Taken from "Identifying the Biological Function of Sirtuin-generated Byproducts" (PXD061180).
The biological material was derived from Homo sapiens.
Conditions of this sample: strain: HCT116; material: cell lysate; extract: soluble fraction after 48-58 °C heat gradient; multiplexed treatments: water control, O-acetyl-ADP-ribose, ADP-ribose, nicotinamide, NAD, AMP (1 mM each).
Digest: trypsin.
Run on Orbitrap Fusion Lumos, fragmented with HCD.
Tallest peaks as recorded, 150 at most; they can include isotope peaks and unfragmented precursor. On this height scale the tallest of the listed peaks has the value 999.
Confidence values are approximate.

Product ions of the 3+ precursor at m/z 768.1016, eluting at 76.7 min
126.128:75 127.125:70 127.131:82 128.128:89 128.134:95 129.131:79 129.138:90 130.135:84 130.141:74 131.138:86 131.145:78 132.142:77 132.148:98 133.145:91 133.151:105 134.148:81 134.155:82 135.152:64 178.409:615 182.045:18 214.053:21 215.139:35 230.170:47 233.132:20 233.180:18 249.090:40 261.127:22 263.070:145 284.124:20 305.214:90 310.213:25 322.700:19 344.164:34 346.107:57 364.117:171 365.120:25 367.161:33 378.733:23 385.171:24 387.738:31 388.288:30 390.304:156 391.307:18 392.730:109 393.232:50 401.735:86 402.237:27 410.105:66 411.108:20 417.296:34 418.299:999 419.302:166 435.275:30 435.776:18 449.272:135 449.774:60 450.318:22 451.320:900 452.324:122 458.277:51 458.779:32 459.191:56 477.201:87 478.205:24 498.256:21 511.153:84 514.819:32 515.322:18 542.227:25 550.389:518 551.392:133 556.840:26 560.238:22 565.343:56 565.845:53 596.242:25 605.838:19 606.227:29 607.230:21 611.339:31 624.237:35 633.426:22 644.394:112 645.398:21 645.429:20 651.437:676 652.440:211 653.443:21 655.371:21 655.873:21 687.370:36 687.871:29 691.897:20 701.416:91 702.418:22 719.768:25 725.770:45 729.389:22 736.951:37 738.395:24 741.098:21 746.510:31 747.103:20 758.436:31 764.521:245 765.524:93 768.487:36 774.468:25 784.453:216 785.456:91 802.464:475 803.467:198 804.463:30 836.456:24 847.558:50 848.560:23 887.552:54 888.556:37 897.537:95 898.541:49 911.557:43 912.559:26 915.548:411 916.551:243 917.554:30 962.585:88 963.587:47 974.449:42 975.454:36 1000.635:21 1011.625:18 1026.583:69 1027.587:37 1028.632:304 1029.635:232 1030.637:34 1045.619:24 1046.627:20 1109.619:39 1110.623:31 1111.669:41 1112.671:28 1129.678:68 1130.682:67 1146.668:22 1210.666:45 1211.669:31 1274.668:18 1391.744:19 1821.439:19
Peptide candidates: {"[+304.2071]-IPEGTILTM[+15.9949]DM[+15.9949]LTVK[+304.2071]": 0.99}
Modifications: a TMTpro tag on the N-terminus, oxidation on M9, oxidation on M11 and a TMTpro tag on K15
Chemical formula: C89[13C]14H178N18[15N]4O31S2
Precursor error: +0.4 ppm
Matched intensity: 80%
Protein: N-acetylneuraminate-9-phosphate synthase (NANS, Q9NR45)
Protein positions: 301-315
Protein's organism: Homo sapiens
Measured neutral mass: 2301.283 Da
Order not fixed by the main ion series: P2-E3
Assignments:
ion	m/z
reporter ion	126.128
reporter ion	127.125
reporter ion	127.131
reporter ion	128.128
reporter ion	128.134
reporter ion	129.131
reporter ion	129.138
reporter ion	130.135
reporter ion	130.141
reporter ion	131.138
reporter ion	131.145
reporter ion	132.142
reporter ion	132.148
reporter ion	133.145
reporter ion	133.151
reporter ion	134.148
reporter ion	134.155
reporter ion	135.152
internal TI	215.139
internal M[+15.9949]L-CO	233.132
internal TM[+15.9949]	249.090
internal M[+15.9949]L	261.127
internal M[+15.9949]D	263.070
internal PEG	284.124
tag ion	305.214
internal TM[+15.9949]D-H2O	346.107
internal TM[+15.9949]D	364.117
internal TM[+15.9949]D isotope	365.120
internal PEGT	385.171
a1	390.304
a1 isotope	391.307
internal M[+15.9949]DM[+15.9949]	410.105
internal M[+15.9949]DM[+15.9949] isotope	411.108
b1	418.299
b1 isotope	419.302
y1	451.320
y1 isotope	452.324
internal LTM[+15.9949]D	477.201
internal LTM[+15.9949]D isotope	478.205
internal PEGTI	498.256
internal TM[+15.9949]DM[+15.9949]	511.153
y2	550.389
y2 isotope	551.392
internal PEGTIL	611.339
y3-H2O	633.426
b3	644.394
b3 isotope	645.398
y3	651.437
y3 isotope	652.440
y3 2nd isotope	653.443
b4	701.416
b4 isotope	702.418
y4-H2O	746.510
y4	764.521
y4 isotope	765.524
a5	774.468
b5-H2O	784.453
b5-H2O isotope	785.456
b5	802.464
b5 isotope	803.467
b5 2nd isotope	804.463
y5-CH4SO	847.558
y5-CH4SO isotope	848.560
a6	887.552
a6 isotope	888.556
b6-H2O	897.537
b6-H2O isotope	898.541
y5	911.557
y5 isotope	912.559
b6	915.548
b6 isotope	916.551
b6 2nd isotope	917.554
y6-CH4SO	962.585
y6-CH4SO isotope	963.587
a7	1000.635
y6	1026.583
y6 isotope	1027.587
b7	1028.632
b7 isotope	1029.635
b7 2nd isotope	1030.637
y7-CH4SO	1109.619
y7-CH4SO isotope	1110.623
b8-H2O	1111.669
b8-H2O isotope	1112.671
b8	1129.678
b8 isotope	1130.682
y8-CH4SO	1210.666
y8-CH4SO isotope	1211.669
y8	1274.668
b10	1391.744